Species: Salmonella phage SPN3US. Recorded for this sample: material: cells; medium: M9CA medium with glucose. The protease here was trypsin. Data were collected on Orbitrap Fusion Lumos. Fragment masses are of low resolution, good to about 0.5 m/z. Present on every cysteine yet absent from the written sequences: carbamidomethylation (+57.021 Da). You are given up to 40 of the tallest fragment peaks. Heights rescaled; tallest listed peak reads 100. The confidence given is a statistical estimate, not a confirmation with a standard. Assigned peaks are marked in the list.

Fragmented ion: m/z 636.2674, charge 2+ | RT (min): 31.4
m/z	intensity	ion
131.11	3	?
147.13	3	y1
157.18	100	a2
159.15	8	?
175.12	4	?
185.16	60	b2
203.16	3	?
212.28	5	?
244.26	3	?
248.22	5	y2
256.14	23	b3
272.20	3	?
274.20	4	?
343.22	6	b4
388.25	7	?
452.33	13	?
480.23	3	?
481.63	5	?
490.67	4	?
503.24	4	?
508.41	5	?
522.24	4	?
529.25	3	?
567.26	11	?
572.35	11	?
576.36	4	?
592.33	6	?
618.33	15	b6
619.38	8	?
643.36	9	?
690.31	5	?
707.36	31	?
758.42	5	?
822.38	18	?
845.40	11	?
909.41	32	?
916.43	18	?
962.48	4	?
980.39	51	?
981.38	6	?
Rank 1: AIASDCADGM[Dioxidation]TK 75%